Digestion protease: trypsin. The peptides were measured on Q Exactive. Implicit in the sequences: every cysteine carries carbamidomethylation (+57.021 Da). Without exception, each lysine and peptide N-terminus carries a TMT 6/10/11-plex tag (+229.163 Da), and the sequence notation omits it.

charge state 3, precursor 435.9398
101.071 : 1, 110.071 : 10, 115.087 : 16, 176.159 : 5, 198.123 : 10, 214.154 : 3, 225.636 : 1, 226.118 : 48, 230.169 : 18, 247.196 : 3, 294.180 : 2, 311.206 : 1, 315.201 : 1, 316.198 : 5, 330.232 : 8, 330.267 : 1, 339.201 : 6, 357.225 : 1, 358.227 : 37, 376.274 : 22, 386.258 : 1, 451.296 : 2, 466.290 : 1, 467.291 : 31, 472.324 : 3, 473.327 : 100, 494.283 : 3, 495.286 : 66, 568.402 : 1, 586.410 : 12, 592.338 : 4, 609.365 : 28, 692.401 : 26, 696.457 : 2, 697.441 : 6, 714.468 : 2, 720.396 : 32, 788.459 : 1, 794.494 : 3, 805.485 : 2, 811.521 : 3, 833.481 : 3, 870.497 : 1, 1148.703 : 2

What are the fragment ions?
mz,ion
101.071,imm. Q
110.071,imm. H
198.123,PQ-CO internal
226.118,PQ internal
230.169,cleaved tag
330.232,a1
339.201,PQL internal
358.227,b1
376.274,y1
467.291,a2
473.327,y2
495.286,b2
568.402,y3-H2O
586.410,y3
592.338,b3
692.401,a4
696.457,y4-H2O
697.441,y4-NH3
714.468,y4
720.396,b4
794.494,y5-NH3
805.485,a5
811.521,y5
833.481,b5

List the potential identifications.
QHPQLPK [99%]

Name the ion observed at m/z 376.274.
The peak at m/z 376.274 belongs to y1, i.e. the last residue (K), charge 1+.

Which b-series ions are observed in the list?
b1, b2, b3, b4 and b5.

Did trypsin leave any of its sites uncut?
Missed cleavages: none.